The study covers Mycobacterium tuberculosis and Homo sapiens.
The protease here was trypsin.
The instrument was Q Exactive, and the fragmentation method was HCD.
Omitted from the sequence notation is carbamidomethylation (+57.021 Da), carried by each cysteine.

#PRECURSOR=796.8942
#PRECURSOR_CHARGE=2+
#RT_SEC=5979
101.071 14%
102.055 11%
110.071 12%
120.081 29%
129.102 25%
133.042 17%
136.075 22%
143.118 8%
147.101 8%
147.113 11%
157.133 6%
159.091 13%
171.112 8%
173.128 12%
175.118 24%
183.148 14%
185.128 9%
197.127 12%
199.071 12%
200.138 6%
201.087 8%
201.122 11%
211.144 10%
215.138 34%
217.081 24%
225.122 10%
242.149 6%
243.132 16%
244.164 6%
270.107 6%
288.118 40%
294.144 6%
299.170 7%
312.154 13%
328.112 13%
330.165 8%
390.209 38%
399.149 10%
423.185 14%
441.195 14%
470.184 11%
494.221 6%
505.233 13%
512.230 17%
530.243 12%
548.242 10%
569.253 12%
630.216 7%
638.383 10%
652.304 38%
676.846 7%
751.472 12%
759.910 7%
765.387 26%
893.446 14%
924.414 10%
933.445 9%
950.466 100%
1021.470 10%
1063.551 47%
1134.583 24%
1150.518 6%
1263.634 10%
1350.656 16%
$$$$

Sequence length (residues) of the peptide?
14 amino acid residues.

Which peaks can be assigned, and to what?
175.118 [y(1) +R] | 390.209 [y(3) +SQ] | 505.233 [y(4) +D] | 652.304 [y(5) +F] | 765.387 [y(6) +I] | 893.446 [y(7) +Q] | 950.466 [y(8) +G] | 1063.551 [y(9) +L] | 1134.583 [y(10) +A] | 1263.634 [y(11) +E] | 1350.656 [y(12) +S] | 243.132 [b(2) +EL] | 330.165 [b(3) +S] | 530.243 [b(5) +EA] | 933.445 [y(8)-NH3] | 225.122 [b(2)-H2O] | 312.154 [b(3)-H2O] | 441.195 [b(4)-H2O] | 512.230 [b(5)-H2O] | 102.055 [a(1)] | 215.138 [a(2)] | 143.118 [int(LG-CO)] | 157.133 [int(AL-CO)] | 171.112 [int(LG)] | 173.128 [int(LS-CO)] | 185.128 [int(AL)] | 199.071 [int(SE-H2O)] | 201.087 [int(EA)] | 201.122 [int(LS)] | 217.081 [int(SE)] | 242.149 [int(QI)] | 270.107 [int(SEA-H2O)] | 288.118 [int(SEA)] | 299.170 [int(LGQ)] | 101.071 [imm. Q] | 120.081 [imm. F]

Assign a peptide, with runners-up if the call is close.
ELSEALGQIFDSQR
Reliability: confident, 99%

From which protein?
Galectin-3-binding protein (LGALS3BP, Q08380, Homo sapiens), residues 138 to 151.

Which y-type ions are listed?
y1, y3, y4, y5, y6, y7, y8, y9, y10, y11 and y12.